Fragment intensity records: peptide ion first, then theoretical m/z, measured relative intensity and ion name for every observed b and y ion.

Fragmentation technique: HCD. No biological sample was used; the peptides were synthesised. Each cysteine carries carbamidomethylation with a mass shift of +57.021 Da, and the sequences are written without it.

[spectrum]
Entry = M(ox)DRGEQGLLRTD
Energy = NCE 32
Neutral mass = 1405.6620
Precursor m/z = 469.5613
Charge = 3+
mz|rel_int|assignment
134.045|3|y(1)
235.092|4|y(2)
252.642|1|y(4) 2+
303.121|6|b(5) 2+
309.184|3|y(5) 2+
367.150|3|b(6) 2+
391.194|21|y(3)
395.661|2|b(7) 2+
419.171|2|b(3)
476.192|2|b(4)
504.278|100|y(4)
572.807|4|y(10) 2+
605.235|30|b(5)
617.362|24|y(5)
630.321|10|y(11) 2+
674.383|60|y(6)
733.293|4|b(6)
790.315|22|b(7)
802.442|3|y(7)
903.399|2|b(8)
988.506|2|y(9)

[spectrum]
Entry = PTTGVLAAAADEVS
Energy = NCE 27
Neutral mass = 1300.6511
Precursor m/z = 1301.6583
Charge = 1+
mz|rel_int|assignment
199.108|4|b(2)
300.155|6|b(3)
357.177|18|b(4)
456.245|66|b(5)
569.329|71|b(6)
591.262|3|y(6)
640.366|96|b(7)
662.299|5|y(7)
711.404|100|b(8)
733.336|7|y(8)
782.441|90|b(9)
846.420|8|y(9)
853.478|48|b(10)
968.505|55|b(11)
1097.547|68|b(12)
1103.558|2|y(12)
1196.616|66|b(13)

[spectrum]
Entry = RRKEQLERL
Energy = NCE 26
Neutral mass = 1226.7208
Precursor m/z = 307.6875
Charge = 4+
mz|rel_int|assignment
221.156|12|b(3) 2+
233.473|3|b(5) 3+
285.677|19|b(4) 2+
288.203|31|y(2)
313.210|3|b(2)
349.706|36|b(5) 2+
366.216|5|b(8) 3+
406.248|3|b(6) 2+
417.246|100|y(3)
470.770|3|b(7) 2+
530.330|28|y(4)

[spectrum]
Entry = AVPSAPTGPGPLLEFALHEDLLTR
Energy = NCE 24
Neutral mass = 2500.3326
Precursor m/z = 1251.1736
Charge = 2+
mz|rel_int|assignment
426.235|6|b(5)
1038.560|53|y(19) 2+
1074.078|6|y(20) 2+
1166.121|100|y(22) 2+

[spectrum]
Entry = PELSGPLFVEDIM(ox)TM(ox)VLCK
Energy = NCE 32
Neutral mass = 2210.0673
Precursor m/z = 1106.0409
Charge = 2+
mz|rel_int|assignment
147.113|7|y(1)
227.103|100|b(2)
307.143|57|y(2)
340.187|71|b(3)
420.228|43|y(3)
427.219|39|b(4)
484.240|31|b(5)
519.296|26|y(4)
581.293|10|b(6)
694.377|39|b(7)
767.379|13|y(6)
841.445|44|b(8)
864.424|3|y(14) 2+
914.414|16|y(7)
940.514|30|b(9)
992.993|5|y(17) 2+
1027.498|11|y(8)
1069.556|5|b(10)
1142.525|15|y(9)
1184.583|16|b(11)
1271.568|31|y(10)
1297.667|5|b(12)
1370.636|28|y(11)
1517.705|13|y(12)

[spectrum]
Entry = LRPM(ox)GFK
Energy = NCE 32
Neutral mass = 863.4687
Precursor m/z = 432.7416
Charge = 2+
mz|rel_int|assignment
147.113|100|y(1)
270.192|55|b(2)
286.155|18|b(5) 2+
294.181|19|y(2)
351.203|15|y(3)
376.200|4|y(6) 2+
514.281|17|b(4)
571.302|72|b(5)
595.291|26|y(5)
718.370|47|b(6)
751.392|6|y(6)

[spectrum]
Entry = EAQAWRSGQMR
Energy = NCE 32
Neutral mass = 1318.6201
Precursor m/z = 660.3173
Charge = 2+
mz|rel_int|assignment
175.119|75|y(1)
329.146|25|b(3)
578.271|50|y(5)
595.796|100|y(10) 2+